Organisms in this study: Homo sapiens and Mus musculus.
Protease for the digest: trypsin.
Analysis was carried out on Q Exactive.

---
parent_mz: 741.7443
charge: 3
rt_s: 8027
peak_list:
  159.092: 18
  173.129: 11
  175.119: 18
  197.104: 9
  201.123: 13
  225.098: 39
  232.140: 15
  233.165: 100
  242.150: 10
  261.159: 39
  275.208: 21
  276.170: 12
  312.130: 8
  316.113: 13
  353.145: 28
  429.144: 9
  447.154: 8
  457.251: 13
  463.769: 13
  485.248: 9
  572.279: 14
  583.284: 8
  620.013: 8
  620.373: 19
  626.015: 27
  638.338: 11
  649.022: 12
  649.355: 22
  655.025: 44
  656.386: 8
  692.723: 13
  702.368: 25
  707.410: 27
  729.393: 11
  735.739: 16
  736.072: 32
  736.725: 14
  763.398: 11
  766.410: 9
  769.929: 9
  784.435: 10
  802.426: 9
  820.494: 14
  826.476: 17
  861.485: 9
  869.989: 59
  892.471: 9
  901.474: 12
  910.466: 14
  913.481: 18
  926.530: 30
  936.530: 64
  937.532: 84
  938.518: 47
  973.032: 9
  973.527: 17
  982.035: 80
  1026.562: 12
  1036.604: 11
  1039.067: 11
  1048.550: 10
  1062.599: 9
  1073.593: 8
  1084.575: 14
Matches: unidentified
Precursor neutral mass: 2222.211 Da